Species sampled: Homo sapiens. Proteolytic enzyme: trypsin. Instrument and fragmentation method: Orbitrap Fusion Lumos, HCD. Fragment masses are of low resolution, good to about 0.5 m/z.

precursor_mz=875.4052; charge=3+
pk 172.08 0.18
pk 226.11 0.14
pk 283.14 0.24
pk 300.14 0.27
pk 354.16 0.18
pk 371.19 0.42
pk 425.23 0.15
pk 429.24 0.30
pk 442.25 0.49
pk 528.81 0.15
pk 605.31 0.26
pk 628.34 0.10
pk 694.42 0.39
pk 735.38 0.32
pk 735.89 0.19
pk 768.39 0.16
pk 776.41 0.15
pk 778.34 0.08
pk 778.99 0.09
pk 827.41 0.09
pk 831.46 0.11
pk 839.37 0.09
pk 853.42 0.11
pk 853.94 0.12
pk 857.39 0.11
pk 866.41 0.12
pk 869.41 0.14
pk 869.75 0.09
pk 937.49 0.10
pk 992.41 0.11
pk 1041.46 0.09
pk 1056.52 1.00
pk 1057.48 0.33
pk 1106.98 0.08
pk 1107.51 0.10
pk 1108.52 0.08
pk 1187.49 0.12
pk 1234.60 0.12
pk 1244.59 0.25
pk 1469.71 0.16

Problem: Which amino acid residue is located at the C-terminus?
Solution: Glutamine, i.e. Q.

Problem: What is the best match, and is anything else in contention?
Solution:
  [Carbamyl]-QQAAYYAQTSPQGMPQHPPAPQGQ [90%]

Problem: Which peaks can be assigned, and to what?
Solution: y4+ (429.24); y7+ (694.42); y8+ (831.46); y10+ (1056.52); y10++ (528.81); y11+ (1187.49); y12+ (1244.59); y14+ (1469.71); y14++ (735.38); y15++ (778.99); b1+ (172.08); b2+ (300.14); b3+ (371.19); b4+ (442.25); b5+ (605.31); b6+ (768.39); b7+ (839.37); b2-NH3+ (283.14); b3-NH3+ (354.16); b4-NH3+ (425.23); b11-H2O+ (1234.60); parent-H2O+++ (869.41); y10+ isotope (1057.48)

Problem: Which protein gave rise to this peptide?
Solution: Far upstream element-binding protein 1 (FUBP1, Q96AE4), residues 621 to 644.

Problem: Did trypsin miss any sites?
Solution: None present.

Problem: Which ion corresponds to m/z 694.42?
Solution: m/z 694.42 is y7+: the last 7 residues (PPAPQGQ), charge 1+.